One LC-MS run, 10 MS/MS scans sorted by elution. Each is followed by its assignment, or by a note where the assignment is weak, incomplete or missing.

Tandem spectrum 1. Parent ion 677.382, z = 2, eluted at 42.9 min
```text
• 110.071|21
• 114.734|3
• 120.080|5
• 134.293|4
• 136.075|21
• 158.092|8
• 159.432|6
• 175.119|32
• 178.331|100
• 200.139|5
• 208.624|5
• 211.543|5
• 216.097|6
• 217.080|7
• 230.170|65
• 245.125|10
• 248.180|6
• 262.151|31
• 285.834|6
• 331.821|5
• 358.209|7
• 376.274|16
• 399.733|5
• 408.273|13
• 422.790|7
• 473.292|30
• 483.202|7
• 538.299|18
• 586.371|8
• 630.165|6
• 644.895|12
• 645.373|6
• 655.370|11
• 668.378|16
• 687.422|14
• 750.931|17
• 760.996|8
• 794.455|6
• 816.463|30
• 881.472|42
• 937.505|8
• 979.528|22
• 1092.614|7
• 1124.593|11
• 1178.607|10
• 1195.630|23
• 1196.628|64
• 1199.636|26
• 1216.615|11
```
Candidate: (tmt)-KDLTEYLSR
Confidence: 0.70
Close rivals: K(tmt)DLTEYLSR (0.20)
Localization is not certain.
Explained peaks, assuming the first: whole tag = 230.170, y7 = 881.472, y1 = 175.119, y2 = 262.151, b2 = 473.292, b5 = 816.463, b6 = 979.528, imm. Y = 136.075, y4 = 538.299, p-H2O++ = 668.378, b4 = 687.422, y2-NH3 = 245.125, b3 = 586.371, y1-NH3 = 158.092, b7 = 1092.614, y3-NH3 = 358.209, b5-H2O++ = 399.733

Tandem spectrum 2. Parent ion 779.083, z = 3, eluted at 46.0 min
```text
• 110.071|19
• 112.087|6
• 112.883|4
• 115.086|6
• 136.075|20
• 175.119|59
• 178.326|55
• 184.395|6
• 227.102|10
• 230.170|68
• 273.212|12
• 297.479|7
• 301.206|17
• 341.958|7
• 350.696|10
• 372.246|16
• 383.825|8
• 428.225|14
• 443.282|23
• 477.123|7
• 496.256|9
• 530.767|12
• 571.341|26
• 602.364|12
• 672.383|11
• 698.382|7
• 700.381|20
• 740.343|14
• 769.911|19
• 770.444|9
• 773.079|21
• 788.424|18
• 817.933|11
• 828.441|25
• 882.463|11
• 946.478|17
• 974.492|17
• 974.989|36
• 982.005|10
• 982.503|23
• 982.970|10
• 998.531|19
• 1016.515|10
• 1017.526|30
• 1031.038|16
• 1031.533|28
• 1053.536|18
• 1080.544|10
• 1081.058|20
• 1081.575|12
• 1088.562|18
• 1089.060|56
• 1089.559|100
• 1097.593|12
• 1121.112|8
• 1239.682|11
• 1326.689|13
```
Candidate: (tmt)-AAAQEQYSAAVARGESAGLVR picked at isotope +1
Confidence: 0.99
Intensity explained: 56%
Explained peaks: whole tag = 230.170, y1 = 175.119, b18++ M+1 = 974.989, y20++ = 1017.526, b19++ M+1 = 1031.533, b4 = 571.341, b6 = 828.441, b3 = 443.282, y19++ M+1 = 982.503, p-NH3+++ = 773.079, b5 = 700.381, imm. Y = 136.075, y10-NH3 = 998.531, y8 = 788.424, y18++ = 946.478, b1 = 301.206, b18++ = 974.492, b19++ = 1031.038, b2 = 372.246, y14-NH3 = 1326.689, a1 = 273.212, y6 = 602.364, y11-NH3 = 1097.593, y17++ = 882.463, y14++ = 672.383, y13-NH3 = 1239.682, y16++ = 817.933, y19++ = 982.005, imm. R-NH3 = 112.087

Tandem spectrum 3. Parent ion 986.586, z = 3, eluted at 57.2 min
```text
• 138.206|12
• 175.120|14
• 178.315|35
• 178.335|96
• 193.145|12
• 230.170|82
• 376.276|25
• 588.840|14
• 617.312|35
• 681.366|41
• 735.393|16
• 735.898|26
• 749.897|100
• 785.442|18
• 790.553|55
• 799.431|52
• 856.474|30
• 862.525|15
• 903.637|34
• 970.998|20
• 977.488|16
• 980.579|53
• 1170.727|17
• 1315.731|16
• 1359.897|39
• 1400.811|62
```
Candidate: (tmt)-GTNDMK(tmt)QQHVIETLIGK(tmt)K(tmt) picked at isotope +1
Confidence: 0.90
Intensity explained: 57%
Explained peaks: b9++ = 749.897, whole tag = 230.170, y3 = 790.553, p-NH3+++ = 980.579, b10++ = 799.431, b8++ = 681.366, y8 = 1359.897, b4 = 617.312, y4 = 903.637, y1 = 376.276, y14++ = 1170.727

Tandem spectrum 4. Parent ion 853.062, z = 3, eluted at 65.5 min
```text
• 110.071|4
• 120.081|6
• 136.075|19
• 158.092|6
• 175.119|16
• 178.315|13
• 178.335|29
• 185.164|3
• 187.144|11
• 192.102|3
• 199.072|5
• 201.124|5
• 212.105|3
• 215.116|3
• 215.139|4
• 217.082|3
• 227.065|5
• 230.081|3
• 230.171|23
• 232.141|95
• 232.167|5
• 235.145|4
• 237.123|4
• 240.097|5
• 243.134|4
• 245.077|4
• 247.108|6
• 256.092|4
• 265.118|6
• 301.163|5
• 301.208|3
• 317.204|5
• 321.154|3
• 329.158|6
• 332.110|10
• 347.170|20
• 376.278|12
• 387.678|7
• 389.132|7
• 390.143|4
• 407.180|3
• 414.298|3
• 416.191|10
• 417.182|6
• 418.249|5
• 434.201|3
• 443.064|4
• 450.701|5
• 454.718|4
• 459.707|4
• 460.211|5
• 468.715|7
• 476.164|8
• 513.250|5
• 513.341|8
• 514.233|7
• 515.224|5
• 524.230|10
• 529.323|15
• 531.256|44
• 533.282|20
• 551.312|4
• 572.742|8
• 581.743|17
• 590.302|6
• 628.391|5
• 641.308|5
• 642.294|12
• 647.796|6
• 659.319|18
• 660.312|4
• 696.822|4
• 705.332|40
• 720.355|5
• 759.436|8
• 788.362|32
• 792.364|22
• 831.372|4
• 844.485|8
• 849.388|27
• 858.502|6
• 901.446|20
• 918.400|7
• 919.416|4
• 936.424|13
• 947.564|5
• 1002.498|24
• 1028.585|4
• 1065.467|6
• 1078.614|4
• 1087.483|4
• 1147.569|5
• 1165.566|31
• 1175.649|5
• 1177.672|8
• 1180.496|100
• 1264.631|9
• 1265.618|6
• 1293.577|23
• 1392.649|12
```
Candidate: (tmt)-STDGDSGSEDLVYTIEQPSN(deam)GR
Confidence: 0.99
Intensity explained: 69%
Explained peaks: b10 = 1180.496, y2 = 232.141, y5 = 531.256, b5 = 705.332, y7 = 788.362, y10 = 1165.566, b7 = 849.388, y9 = 1002.498, whole tag = 230.171, b11 = 1293.577, b6 = 792.364, y8 = 901.446, b3 = 533.282, y3 = 347.170, imm. Y = 136.075, y6 = 659.319, y1 = 175.119, b8 = 936.424, b12 = 1392.649, y6-NH3 = 642.294, int(SED) = 332.110, y4-H2O = 416.191, y11 = 1264.631, int(TDGD) = 389.132, b8-H2O = 918.400, y5-NH3 = 514.233, y3-H2O = 329.158, int(YT) = 265.118, b4 = 590.302, int(YT-H2O) = 247.108, y1-NH3 = 158.092, y4-NH3 = 417.182, b9 = 1065.467, b1 = 317.204, int(TD-H2O) = 199.072, y5-H2O = 513.250, y10-H2O = 1147.569, y6-H2O = 641.308, b2 = 418.249, b7-H2O = 831.372, int(ED) = 245.077, int(IE) = 243.134, int(TI) = 215.139, y4 = 434.201, y2-NH3 = 215.116, y6-H2O++ = 321.154, int(TD) = 217.082

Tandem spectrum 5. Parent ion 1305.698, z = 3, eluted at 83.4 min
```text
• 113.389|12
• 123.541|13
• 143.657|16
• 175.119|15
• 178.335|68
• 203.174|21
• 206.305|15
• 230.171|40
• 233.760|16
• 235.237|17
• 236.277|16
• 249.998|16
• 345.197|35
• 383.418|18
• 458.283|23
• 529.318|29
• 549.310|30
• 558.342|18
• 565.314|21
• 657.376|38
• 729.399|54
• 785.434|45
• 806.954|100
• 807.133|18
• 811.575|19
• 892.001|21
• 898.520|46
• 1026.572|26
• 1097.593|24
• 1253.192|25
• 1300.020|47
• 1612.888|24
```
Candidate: (tmt)-DIAQQLQATC(cam)TSLGSSIQGLPTNVK(tmt)DQVQQAR picked at isotope +1
Confidence: 0.90
Intensity explained: 54%
Explained peaks: y12++ = 806.954, y6 = 729.399, b6 = 898.520, b5 = 785.434, whole tag = 230.171, b4 = 657.376, b1 = 345.197, b3 = 529.318, b7 = 1026.572, y12 = 1612.888, b2 = 458.283, y14++ = 892.001, y1 = 175.119

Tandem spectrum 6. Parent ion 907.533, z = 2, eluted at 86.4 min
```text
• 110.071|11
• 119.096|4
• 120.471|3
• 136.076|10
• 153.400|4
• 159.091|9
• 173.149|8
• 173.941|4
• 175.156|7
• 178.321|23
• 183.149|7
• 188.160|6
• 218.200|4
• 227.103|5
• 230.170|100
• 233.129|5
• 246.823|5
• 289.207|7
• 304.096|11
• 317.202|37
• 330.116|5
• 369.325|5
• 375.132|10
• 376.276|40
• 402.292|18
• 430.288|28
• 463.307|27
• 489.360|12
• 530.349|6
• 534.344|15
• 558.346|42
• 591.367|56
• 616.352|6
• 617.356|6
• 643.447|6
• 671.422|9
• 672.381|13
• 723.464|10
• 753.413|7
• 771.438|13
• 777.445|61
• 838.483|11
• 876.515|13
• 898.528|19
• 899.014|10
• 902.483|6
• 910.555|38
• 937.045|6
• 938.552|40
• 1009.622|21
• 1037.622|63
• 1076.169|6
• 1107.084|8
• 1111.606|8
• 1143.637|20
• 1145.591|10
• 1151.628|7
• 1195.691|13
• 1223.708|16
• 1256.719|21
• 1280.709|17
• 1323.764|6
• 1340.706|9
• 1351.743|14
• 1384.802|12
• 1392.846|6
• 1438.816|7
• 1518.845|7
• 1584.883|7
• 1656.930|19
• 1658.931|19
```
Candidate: (tmt)-SIQLD(-h2o)GLVWGASK(tmt)
Confidence: 0.85
Intensity explained: 64%
Explained peaks: whole tag = 230.170, b8 = 1037.622, y5 = 777.445, y4 = 591.367, b3 = 558.346, y1 = 376.276, b7 = 938.552, a7 = 910.555, b1 = 317.202, b2 = 430.288, y2 = 463.307, a8 = 1009.622, y10 = 1256.719, y9 = 1143.637, p-H2O++ = 898.528, a2 = 402.292, b9 = 1223.708, y3 = 534.344, y6 = 876.515, p-NH3++ = 899.014, b4 = 671.422, imm. W = 159.091, a1 = 289.207, a3 = 530.349

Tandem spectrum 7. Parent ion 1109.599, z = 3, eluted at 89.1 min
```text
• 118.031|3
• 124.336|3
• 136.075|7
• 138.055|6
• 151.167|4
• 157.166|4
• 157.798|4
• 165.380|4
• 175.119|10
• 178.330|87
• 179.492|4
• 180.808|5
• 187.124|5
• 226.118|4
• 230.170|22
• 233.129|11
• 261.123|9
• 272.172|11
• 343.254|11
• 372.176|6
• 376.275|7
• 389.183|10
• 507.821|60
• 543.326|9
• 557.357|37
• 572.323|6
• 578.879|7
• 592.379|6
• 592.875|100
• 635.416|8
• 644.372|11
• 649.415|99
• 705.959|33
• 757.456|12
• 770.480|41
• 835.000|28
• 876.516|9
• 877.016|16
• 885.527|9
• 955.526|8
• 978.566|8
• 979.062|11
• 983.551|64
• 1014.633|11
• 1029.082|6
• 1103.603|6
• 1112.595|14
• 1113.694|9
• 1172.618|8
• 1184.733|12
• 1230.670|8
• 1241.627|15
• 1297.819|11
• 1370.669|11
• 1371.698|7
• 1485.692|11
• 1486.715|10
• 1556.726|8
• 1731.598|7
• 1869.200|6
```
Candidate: (tmt)-IK(tmt)QADVALLEETADEEEPELTASLPR picked at isotope +1
Confidence: 0.99
Intensity explained: 72%
Explained peaks: b7++ = 592.875, b8++ = 649.415, y9 = 983.551, b5++ = 507.821, b10++ = 770.480, b6++ = 557.357, b9++ = 705.959, b11++ = 835.000, whole tag = 230.170, b12-NH3++ = 877.016, y11 = 1241.627, y10 = 1112.595, b7 = 1184.733, y7 = 757.456, b5 = 1014.633, y2 = 272.172, b8 = 1297.819, y12 = 1370.669, y6 = 644.372, b14++ M+1 = 979.062, b1 = 343.254, y13 = 1485.692, y1 = 175.119, b12++ = 885.527, b12-H2O++ = 876.516, b6 = 1113.694, y5 = 543.326, y14 = 1556.726, b14++ = 978.566, int(LEE) = 372.176

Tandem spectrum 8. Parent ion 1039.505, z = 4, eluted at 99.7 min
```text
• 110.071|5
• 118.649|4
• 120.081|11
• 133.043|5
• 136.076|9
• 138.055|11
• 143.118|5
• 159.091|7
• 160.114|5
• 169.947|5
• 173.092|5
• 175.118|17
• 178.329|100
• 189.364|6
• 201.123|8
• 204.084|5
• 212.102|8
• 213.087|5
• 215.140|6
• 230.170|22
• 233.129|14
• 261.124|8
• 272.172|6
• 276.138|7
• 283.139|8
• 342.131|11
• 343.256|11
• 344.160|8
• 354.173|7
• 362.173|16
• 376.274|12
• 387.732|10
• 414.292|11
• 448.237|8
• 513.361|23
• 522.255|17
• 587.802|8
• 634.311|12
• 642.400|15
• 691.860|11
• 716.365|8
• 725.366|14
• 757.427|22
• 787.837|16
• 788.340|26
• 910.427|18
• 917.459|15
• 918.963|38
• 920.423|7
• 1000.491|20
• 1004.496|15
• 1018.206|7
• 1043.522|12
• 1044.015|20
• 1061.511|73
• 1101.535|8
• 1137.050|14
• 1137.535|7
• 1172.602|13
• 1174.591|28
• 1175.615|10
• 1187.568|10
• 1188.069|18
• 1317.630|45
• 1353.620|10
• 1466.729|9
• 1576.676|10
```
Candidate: (tmt)-AIVEDC(cam)SGIQFAPYTWSYPEIDK(tmt)DFESSGLDR picked at isotope +1
Confidence: 0.95
Intensity explained: 54%
Explained peaks: b8 = 1061.511, y20++ = 1317.630, y14++ = 918.963, b9 = 1174.591, b3 = 513.361, whole tag = 230.170, b5 = 757.427, y15++ = 1000.491, y16++ = 1044.015, y18++ M+1 = 1188.069, y8 = 910.427, y1 = 175.118, int(PYT) = 362.173, b7 = 1004.496, b4 = 642.400, b6 = 917.459, int(PY-CO) = 233.129, y17++ = 1137.050, y6 = 634.311, b2 = 414.292, y10++ = 691.860, imm. F = 120.081, y18++ = 1187.568, imm. Y = 136.076, int(PY) = 261.124, int(PYT-H2O) = 344.160, imm. W = 159.091, imm. C(cam) = 133.043

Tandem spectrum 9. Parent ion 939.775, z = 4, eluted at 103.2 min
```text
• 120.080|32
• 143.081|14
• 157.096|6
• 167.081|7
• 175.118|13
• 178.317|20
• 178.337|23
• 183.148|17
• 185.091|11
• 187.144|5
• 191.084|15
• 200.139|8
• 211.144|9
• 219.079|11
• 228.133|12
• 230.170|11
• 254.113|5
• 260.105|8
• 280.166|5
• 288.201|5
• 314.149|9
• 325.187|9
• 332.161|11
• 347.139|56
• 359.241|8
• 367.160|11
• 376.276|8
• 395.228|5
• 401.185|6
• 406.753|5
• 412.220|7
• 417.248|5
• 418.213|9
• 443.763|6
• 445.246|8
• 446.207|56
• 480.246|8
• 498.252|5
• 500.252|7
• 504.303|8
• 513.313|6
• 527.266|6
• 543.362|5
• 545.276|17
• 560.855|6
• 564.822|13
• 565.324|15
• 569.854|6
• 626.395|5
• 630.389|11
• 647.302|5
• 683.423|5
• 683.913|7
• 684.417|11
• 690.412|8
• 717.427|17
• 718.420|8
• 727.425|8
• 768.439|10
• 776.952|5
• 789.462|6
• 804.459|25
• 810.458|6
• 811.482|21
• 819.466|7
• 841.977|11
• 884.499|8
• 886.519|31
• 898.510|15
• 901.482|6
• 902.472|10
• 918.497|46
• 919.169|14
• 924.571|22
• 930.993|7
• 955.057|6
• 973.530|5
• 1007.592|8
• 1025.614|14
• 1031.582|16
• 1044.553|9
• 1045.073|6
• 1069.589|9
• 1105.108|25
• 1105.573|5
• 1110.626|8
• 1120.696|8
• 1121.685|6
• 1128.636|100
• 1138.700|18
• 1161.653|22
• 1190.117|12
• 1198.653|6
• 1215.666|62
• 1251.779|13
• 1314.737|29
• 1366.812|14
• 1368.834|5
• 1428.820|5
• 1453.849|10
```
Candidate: SMQVVPLDK(tmt)QITIIDSPSFIVSPLNSSSALALR
Confidence: 0.99
Intensity explained: 59%
Explained peaks: y11 = 1128.636, y12 = 1215.666, b3 = 347.139, b4 = 446.207, y9 = 918.497, imm. F = 120.080, y13 = 1314.737, y8 = 804.459, int(PLDK(tmt)QI) = 924.571, int(PLDK(tmt)Q) = 811.482, y7 = 717.427, b5 = 545.276, int(PL-CO) = 183.148, y10 = 1031.582, a2 = 191.084, y11++ M+1 = 565.324, y1 = 175.118, y11++ = 564.822, int(QV) = 228.133, b2 = 219.079, int(SP) = 185.091, b13++ = 841.977, whole tag = 230.170, y6 = 630.389, int(PSF) = 332.161, int(PSF-H2O) = 314.149, a4 = 418.213, int(PL) = 211.144, int(PLN) = 325.187, int(PSFI) = 445.246, y11-H2O = 1110.626, int(QV-CO) = 200.139, y3 = 359.241, int(MQ) = 260.105, int(SP-H2O) = 167.081, int(SPLN) = 412.220, b5-H2O = 527.266, y12-NH3 = 1198.653, y9-NH3 = 901.482, int(SP-CO) = 157.096, y5 = 543.362, y2 = 288.201

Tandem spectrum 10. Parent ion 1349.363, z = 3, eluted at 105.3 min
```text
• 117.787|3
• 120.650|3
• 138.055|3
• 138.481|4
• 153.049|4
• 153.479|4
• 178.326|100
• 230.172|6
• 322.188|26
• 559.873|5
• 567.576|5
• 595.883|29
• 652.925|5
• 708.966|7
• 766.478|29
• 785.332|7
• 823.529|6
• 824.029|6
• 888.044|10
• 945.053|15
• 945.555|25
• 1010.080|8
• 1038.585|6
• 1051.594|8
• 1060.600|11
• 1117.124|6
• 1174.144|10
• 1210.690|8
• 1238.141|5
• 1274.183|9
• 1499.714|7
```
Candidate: (tmt)-K(tmt)K(tmt)MDLIDLEDETIDAEVMNSLAVTMDDFR picked at isotope +1
Confidence: 0.90
Intensity explained: 43%
Explained peaks: b7++ = 766.478, b4++ = 595.883, y2 = 322.188, b10++ M+1 = 945.555, b10++ = 945.053, b14++ = 1174.144, b16++ = 1274.183, b12-NH3++ = 1051.594, b6++ = 708.966, whole tag = 230.172

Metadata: Sample: Homo sapiens. The sample: material: cultured cells. Digestion was done with trypsin. Run on Orbitrap Fusion Lumos, fragmented with HCD.